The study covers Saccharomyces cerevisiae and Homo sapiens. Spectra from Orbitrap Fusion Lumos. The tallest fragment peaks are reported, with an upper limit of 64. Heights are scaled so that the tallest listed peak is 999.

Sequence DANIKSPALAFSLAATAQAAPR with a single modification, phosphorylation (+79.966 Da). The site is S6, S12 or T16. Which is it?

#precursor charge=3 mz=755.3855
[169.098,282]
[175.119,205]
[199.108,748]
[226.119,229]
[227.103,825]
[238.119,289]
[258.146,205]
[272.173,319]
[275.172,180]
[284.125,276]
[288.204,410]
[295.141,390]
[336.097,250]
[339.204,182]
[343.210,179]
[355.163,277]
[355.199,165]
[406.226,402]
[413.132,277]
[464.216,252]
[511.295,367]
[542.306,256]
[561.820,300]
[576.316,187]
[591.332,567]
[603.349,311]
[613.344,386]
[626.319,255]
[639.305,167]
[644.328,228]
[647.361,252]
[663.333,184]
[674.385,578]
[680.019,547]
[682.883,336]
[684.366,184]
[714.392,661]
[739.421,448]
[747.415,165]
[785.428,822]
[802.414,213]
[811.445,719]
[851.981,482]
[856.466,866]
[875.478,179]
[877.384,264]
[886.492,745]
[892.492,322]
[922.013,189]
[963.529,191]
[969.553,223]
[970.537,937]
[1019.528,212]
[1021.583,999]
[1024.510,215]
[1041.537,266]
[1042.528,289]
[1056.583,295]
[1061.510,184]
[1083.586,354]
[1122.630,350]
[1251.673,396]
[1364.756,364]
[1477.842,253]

S6 bears the modification, and the peptide is DANIKS[+79.9663]PALAFSLAATAQAAPR. Agreement with b8 at 877.384, y11 at 1056.583 and b10 at 1061.510 is found for S6 but not for S12. The ions y7 at 714.392, y8 at 785.428 and y9 at 856.466 fit S6 and not T16.

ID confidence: 0.99
Fragment assignments:
| m/z | ion |
|---|---|
| 175.119 | y1 |
| 272.173 | y2 |
| 336.097 | int. S[+79.9663]PA |
| 343.210 | y3 |
| 613.344 | y6 |
| 639.305 | b12-H2O²⁺ |
| 714.392 | y7 |
| 785.428 | y8 |
| 856.466 | y9 |
| 877.384 | b8 |
| 892.492 | b9-H3PO4 |
| 963.529 | b10-H3PO4 |
| 969.553 | y10 |
| 1056.583 | y11 |
| 1061.510 | b10 |